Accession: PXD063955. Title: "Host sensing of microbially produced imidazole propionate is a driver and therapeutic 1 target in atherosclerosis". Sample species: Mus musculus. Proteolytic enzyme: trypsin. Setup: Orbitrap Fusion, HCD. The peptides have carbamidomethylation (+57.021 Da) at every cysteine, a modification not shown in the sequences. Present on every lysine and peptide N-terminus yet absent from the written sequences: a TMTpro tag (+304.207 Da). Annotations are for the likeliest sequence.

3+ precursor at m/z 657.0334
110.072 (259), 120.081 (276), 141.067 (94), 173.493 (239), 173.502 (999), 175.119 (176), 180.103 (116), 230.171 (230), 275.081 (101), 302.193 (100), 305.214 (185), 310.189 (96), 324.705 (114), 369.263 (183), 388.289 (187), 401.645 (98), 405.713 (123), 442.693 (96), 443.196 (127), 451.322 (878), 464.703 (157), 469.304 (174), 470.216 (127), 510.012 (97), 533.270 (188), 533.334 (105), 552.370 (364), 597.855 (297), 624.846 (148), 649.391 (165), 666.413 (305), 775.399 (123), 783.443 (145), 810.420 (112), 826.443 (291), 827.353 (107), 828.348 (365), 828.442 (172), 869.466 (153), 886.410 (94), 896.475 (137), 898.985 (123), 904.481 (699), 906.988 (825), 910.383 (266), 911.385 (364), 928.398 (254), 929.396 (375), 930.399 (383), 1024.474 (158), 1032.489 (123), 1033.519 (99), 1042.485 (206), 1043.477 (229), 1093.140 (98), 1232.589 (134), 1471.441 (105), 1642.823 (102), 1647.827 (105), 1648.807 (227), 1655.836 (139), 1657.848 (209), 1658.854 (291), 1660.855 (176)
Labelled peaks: 175.119 (y1 +R), 533.270 (y4 +EQT), 775.399 (y6 +LE), 1032.489 (y8 +QE), 1232.589 (y10 +AQ(deam)), 369.263 (b1 2+ +K), 469.304 (b3 2+ +AQ(deam)), 533.334 (b4 2+ +Q), 597.855 (b5 2+ +E), 783.443 (b8 2+ +LEE), 305.214 (cleaved tag)
Peptide matches:
1. KAQ(deam)QELEEQTR	0.75
2. anything else	0.25
Observed mass: 1968.078 Da